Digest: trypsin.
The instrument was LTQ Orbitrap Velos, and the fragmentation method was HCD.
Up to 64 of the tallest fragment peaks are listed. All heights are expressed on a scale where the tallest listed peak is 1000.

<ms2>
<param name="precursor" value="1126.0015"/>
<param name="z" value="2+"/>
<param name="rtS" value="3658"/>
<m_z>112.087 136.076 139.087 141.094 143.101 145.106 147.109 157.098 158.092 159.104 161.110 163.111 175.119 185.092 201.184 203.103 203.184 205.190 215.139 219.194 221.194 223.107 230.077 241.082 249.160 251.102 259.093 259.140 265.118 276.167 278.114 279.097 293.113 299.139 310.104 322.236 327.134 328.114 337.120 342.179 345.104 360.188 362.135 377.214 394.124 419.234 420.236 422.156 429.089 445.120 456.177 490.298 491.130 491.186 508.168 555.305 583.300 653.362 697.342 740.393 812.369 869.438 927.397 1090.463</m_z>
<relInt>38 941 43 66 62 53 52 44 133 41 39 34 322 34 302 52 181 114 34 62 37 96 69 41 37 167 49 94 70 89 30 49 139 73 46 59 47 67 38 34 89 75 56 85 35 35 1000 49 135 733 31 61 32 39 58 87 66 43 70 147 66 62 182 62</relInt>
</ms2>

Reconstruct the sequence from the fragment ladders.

A neutral mass of 2249.988 Da follows from the precursor at m/z 1126.0015 with charge 2+.

y ions in order from the C-terminus, measured from water plus a proton (19.018):
y1 175.119: +156.101 = R
y2 276.167: +101.048 = T
y3 377.214: +101.047 = T
y4 490.298: +113.084 = L/I
y5 653.362: +163.064 = Y
y6 740.393: +87.031 = S
y7 869.438: +129.045 = E
Last y ion to whole peptide (MH+): 1381.56 = a gap (residues unknown)

b series | from N-terminus | start H+ (1.007):
b1 420.236: +419.229 = D with the terminal +304.21
b2 583.300: +163.064 = Y
b3 697.342: +114.042 = N
b4 812.369: +115.027 = D
b5 927.397: +115.028 = D
b6 1090.463: +163.066 = Y

Between the cleavages of b 1090.463 and y 869.438, by the precursor mass: 292.10 = a gap that fits E + Y (order open)

Result: [+304.2054]-DYNDDY(292.10 Da)ESYLTTR, incomplete where a mass is shown. L = Leu or Ile.

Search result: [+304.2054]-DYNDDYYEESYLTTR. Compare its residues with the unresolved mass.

YE accounts for the 292.10 gap (calc. 292.106).
Whole peptide: calculated 2249.991 Da, measured 2249.988.

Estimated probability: 99%
Fragment ions:
y1+ +R 175.119
y2+ +T 276.167
y3+ +T 377.214
y4+ +L 490.298
y5+ +Y 653.362
y6+ +S 740.393
y7+ +E 869.438
b1+ +[+304.2054]-D 420.236
b2+ +Y 583.300
b3+ +N 697.342
b4+ +D 812.369
b5+ +D 927.397
b6+ +Y 1090.463
y1-NH3+ 158.092
y2-NH3+ 259.140
y3-NH3+ 360.188
a2+ 555.305
TT-H2O internal 185.092
TT internal 203.103
LT internal 215.139
SY-CO internal 223.107
ND internal 230.077
EE-H2O internal 241.082
SY internal 251.102
EE internal 259.093
YE-CO internal 265.118
YN internal 278.114
DY internal 279.097
YE internal 293.113
YY-CO internal 299.139
YY internal 327.134
NDD internal 345.104
DDY internal 394.124
YEE internal 422.156
YYE internal 456.177
YNDD internal 508.168
Imm-R-NH3 112.087
Imm-Y 136.076